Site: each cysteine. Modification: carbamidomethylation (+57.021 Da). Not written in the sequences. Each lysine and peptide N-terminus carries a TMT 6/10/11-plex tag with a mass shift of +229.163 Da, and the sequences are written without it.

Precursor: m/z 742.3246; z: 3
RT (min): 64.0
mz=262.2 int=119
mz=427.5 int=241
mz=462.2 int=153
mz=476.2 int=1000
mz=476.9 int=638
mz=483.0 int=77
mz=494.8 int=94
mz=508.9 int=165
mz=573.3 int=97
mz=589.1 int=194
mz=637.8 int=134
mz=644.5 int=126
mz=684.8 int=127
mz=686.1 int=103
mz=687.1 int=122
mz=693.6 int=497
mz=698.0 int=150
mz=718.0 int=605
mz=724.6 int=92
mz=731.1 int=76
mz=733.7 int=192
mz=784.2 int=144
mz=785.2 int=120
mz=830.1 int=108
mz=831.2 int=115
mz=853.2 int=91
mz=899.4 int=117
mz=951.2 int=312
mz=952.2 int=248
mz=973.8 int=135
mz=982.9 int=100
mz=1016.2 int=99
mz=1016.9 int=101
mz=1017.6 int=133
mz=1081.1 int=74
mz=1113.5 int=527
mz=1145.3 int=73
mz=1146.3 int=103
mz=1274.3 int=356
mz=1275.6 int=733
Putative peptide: DDEPSGWEEPS(+79.97)PQSISR (very strong)
Molecular formula: C88[13C]4H139N23[15N]O38P | Cleavages seen: 8 of 16 | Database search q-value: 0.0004 | Source protein: Trinucleotide repeat-containing gene 6B protein (Tnrc6b, Q8BKI2) | Residues the ladder does not order: D1-E3, P4-G6, P10-S11, P12-Q13, S14-I15, S16-R17
Identified fragments: 262.2: y2; 462.2: y4; 687.1: y6; 951.2: y8; 476.2: y8^2; 698.0: y11^2; 589.1: b3; 830.1: b6; 1016.2: b7; 1145.3: b8; 573.3: b8^2; 1274.3: b9; 637.8: b9^2; 1016.9: b16-H2O^2; 427.5: y7^2 or y8-H3PO4^2; 686.1: b4 or b10^2

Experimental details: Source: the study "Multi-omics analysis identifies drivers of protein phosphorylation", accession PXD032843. The biological source of the sample is Mus musculus. Conditions of this sample: strain: Collaborative Cross strains (mixed in multiplex); material: liver; treatment: fasted 6 hours; extract: Fe-NTA phosphopeptide enrichment; multiplexed samples: male and female mice of 58 Collaborative Cross strains plus pooled reference. Cleavage enzyme: trypsin. Frag. method: CID. The fragment scans are low resolution (about ±0.5 m/z).